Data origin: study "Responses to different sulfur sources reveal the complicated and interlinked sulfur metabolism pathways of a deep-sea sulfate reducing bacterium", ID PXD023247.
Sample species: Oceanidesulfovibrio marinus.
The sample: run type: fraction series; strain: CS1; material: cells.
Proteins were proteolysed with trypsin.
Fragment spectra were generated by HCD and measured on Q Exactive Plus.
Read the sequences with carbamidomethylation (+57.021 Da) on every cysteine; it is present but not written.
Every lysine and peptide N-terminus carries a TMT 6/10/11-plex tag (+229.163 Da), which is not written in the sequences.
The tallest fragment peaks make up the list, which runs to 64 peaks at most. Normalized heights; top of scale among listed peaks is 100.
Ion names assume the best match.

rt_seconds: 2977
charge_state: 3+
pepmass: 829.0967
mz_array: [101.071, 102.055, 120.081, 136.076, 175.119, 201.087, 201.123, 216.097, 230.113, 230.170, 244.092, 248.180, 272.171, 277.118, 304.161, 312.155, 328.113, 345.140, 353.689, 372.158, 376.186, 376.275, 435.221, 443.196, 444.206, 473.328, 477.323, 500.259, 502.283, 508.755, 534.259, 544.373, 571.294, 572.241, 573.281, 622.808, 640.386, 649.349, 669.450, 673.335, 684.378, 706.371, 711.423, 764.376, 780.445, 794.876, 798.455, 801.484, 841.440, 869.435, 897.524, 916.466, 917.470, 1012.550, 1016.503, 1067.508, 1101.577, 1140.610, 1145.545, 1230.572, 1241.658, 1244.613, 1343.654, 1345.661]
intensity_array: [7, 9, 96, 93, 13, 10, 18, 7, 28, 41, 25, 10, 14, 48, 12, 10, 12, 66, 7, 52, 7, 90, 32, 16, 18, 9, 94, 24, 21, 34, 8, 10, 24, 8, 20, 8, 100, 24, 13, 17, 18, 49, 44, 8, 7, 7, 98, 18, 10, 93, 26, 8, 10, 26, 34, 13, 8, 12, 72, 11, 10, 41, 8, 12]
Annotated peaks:
376.275	y1
477.323	y2
640.386	y3
711.423	y4
798.455	y5
897.524	y6
1012.550	y7
1140.610	y8
1241.658	y9
502.283	b4
649.349	b5
706.371	b6
869.435	b7
1016.503	b8
1145.545	b9
1244.613	b10
1345.661	b11
780.445	y5-H2O
841.440	a7
201.123	int(VT)
216.097	int(SGA)
230.113	int(TQ)
244.092	int(QD)
277.118	int(FE)
345.140	int(TQD)
376.186	int(FEV)
444.206	int(VTQD)
101.071	imm. Q
102.055	imm. E
120.081	imm. F
136.076	imm. Y
230.170	tag ion
Rank 1: GSGAFGYFEVTQDVSAYTK
Conf.: very high, 99%
Modified residues: only the fixed ones
Calculated mass: 2484.2579 Da
Cleavages seen: 15 of 18
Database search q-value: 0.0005
Observed mass: 2484.268 Da
Residues whose order the peaks leave open: G1-A4